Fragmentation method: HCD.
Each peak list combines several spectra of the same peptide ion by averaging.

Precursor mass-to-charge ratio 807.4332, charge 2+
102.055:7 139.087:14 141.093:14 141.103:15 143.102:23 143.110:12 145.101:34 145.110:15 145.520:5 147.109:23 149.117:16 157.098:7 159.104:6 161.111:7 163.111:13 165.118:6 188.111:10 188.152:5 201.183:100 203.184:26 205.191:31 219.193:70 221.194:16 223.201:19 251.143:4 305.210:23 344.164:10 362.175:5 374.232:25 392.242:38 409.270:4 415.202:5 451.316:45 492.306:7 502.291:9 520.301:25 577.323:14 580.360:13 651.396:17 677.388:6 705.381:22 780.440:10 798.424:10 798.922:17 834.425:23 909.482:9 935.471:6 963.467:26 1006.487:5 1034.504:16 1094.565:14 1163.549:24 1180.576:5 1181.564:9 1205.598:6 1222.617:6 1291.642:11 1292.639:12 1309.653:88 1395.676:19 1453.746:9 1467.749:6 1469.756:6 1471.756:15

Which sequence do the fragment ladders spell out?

With m/z 807.4332 and charge 2+, the precursor has a neutral mass of 1612.852 Da.

y series from the C-terminal end, starting value H2O + H+ (19.018):
y1 451.316: +432.298 = K(+304.21)
y2 580.360: +129.044 = E
y3 651.396: +71.036 = A
y4 780.440: +129.044 = E
y5 909.482: +129.042 = E
y7 1094.565: +185.083 = perhaps A + N, or G + Q (order unknown)
y8 1222.617: +128.052 = Q
Subtracting the last y ion from MH+: 391.24 = S with the terminal +304.21

b ladder (N-terminus first), start = proton (1.007):
b1 392.242: +391.235 = S with the terminal +304.21
b2 520.301: +128.059 = Q
b3 577.323: +57.022 = G
b4 705.381: +128.058 = Q
b5 834.425: +129.044 = E
b6 963.467: +129.042 = E
b7 1034.504: +71.037 = A
b8 1163.549: +129.045 = E
Whole peptide (MH+, less water) minus the last b ion: 432.30 = K(+304.21)

It matches (+304.21)-SQGQEEAEK(+304.21), which is 1612.852 Da by calculation.

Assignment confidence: 99%
Fragment annotation:
y1	451.316
y2	580.360
y3	651.396
y4	780.440
y5	909.482
y7	1094.565
y8	1222.617
b1	392.242
b2	520.301
b3	577.323
b4	705.381
b5	834.425
b6	963.467
b7	1034.504
b8	1163.549
y8-NH3	1205.598
b2-H2O	502.291
a2	492.306
a4	677.388
a6	935.471
parent-H2O++	798.424
parent-NH3++	798.922
imm. E	102.055
intact tag	305.210